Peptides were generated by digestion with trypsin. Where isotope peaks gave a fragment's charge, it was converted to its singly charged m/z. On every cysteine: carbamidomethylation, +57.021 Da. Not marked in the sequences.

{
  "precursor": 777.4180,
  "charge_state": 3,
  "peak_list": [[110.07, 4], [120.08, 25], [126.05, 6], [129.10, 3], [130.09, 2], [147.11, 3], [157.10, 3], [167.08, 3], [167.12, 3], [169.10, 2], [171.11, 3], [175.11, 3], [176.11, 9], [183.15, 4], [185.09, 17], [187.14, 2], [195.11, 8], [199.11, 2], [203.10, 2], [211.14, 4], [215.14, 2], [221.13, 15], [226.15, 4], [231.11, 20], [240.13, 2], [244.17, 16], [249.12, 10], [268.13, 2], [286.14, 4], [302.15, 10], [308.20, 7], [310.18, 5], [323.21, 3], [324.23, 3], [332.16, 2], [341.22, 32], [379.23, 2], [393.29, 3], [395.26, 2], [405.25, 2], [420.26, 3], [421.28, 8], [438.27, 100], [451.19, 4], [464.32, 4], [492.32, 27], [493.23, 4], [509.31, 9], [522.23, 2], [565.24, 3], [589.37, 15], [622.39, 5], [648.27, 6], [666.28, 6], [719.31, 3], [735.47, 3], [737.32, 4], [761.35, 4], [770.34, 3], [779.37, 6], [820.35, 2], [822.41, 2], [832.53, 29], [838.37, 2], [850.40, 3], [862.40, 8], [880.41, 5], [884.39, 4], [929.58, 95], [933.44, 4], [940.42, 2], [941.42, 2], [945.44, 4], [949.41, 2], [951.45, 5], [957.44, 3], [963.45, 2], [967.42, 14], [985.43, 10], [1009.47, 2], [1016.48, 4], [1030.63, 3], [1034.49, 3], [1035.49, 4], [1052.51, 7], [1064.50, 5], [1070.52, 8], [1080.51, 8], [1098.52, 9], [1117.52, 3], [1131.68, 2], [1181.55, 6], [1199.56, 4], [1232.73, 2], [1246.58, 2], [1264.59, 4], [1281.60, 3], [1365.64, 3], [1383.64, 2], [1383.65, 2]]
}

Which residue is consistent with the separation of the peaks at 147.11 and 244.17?
Between the peaks lies a gap of 97.06, matching proline (P), for which the residue mass is 97.05.

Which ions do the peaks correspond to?
147.11 [y1]; 244.17 [y2]; 341.22 [y3]; 171.11 [y3++]; 438.27 [y4]; 509.31 [y5]; 622.39 [y6]; 735.47 [y7]; 832.53 [y8]; 929.58 [y9]; 1030.63 [y10]; 1131.68 [y11]; 1232.73 [y12]; 249.12 [b2]; 770.34 [b7]; 884.39 [b8]; 985.43 [b9]; 493.23 [b9++]; 1098.52 [b10]; 1199.56 [b11]; 129.10 [y1-H2O]; 130.09 [y1-NH3]; 226.15 [y2-H2O]; 323.21 [y3-H2O]; 420.26 [y4-H2O]; 231.11 [b2-H2O]; 302.15 [b3-H2O]; 967.42 [b9-H2O]; 1080.51 [b10-H2O]; 1181.55 [b11-H2O]; 1383.65 [b13-H2O]; 221.13 [a2]; 957.44 [a9]; 1070.52 [a10]; 157.10 [int(PS-CO)]; 167.08 [int(PS-H2O)]; 167.12 [int(PP-CO)]; 169.10 [int(AP)]; 175.11 [int(TT-CO)]; 183.15 [int(PL-CO)]; 185.09 [int(PS)]; 187.14 [int(TL-CO)]; 195.11 [int(PP)]; 199.11 [int(TP)]; 203.10 [int(TT)]; 211.14 [int(PL)]; 215.14 [int(TL)]; 308.20 [int(PPL)]; 324.23 [int(PLL)]; 379.23 [int(LAPP)]; 395.26 [int(PLLA)]; 421.28 [int(PPLL)]; 451.19 [int(PSHE)]; 492.32 [int(PPLLA)]; 565.24 [int(PSHEN)]; 589.37 [int(PPLLAP)]; 666.28 [int(PSHENT)]; 110.07 [H immonium]; 120.08 [F immonium]

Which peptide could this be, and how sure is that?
{"FTAPSHENTLTTTPPLLAPPPK": "99%"}

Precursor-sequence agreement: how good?
Error in ppm: +0.2 (calculated m/z 777.4179).